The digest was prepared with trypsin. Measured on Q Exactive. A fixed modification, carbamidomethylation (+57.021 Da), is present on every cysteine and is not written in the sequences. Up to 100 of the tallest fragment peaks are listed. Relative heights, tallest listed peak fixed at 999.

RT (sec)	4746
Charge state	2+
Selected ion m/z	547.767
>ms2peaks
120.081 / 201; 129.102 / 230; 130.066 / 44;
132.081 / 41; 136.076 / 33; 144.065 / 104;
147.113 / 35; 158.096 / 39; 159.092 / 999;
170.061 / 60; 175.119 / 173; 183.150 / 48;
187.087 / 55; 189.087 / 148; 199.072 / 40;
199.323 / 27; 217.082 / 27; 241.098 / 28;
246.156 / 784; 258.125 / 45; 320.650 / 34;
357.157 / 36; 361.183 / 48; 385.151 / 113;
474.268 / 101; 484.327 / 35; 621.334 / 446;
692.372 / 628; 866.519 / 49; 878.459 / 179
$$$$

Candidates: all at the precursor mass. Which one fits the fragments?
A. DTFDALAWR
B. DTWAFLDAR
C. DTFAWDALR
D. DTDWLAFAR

DTWAFLDAR, labeled B.

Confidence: confident
Fragment matches: 175.119: y1+ | 246.156: y2+ | 361.183: y3+ | 474.268: y4+ | 621.334: y5+ | 692.372: y6+ | 878.459: y7+ | 217.082: b2+ | 199.072: b2-H2O+ | 385.151: b3-H2O+ | 189.087: a2+ | 258.125: int(WA) | 120.081: imm. F | 159.092: imm. W